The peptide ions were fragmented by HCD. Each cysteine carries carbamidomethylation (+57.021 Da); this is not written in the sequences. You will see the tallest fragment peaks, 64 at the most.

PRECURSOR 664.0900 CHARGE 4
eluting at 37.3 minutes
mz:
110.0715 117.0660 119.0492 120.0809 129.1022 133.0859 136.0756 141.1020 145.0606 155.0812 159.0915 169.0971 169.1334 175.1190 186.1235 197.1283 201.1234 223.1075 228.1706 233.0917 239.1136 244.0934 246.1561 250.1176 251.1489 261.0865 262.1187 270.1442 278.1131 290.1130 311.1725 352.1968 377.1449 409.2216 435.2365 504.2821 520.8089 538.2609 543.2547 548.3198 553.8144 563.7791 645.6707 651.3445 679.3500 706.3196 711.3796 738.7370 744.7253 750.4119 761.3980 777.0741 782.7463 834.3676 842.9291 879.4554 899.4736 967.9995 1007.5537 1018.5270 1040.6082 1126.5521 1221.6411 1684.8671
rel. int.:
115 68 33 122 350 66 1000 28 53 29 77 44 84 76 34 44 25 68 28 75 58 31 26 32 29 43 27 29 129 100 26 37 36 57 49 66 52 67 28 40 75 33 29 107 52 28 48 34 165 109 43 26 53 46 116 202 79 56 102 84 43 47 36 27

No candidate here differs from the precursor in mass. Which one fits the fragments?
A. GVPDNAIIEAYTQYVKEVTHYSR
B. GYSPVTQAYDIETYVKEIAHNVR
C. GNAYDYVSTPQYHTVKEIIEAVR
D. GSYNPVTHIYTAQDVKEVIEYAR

Answer D: GSYNPVTHIYTAQDVKEVIEYAR.

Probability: 99%
Ions assigned: 175.12 is y(1) | 246.16 is y(2) | 409.22 is y(3) | 538.26 is y(4) | 651.34 is y(5) | 750.41 is y(6) | 879.46 is y(7) | 1007.55 is y(8) | 504.28 is y(8)++ | 553.81 is y(9)++ | 1221.64 is y(10) | 761.40 is y(13)++ | 1684.87 is y(14) | 842.93 is y(14)++ | 899.47 is y(15)++ | 968.00 is y(16)++ | 645.67 is y(16)+++ | 1018.53 is y(17)++ | 679.35 is y(17)+++ | 744.73 is y(19)+++ | 782.75 is y(20)+++ | 145.06 is b(2) | 290.11 is b(3)-H2O | 117.07 is a(2) | 169.13 is int(PV-CO) | 197.13 is int(PV) | 201.12 is int(VT) | 228.17 is int(VK) | 239.11 is int(TH) | 244.09 is int(QD) | 250.12 is int(YN-CO) | 251.15 is int(HI) | 278.11 is int(YN) | 311.17 is int(NPV) | 352.20 is int(THI) | 435.24 is int(PVTH) | 548.32 is int(PVTHI) | 711.38 is int(PVTHIY) | 110.07 is Imm-H | 136.08 is Imm-Y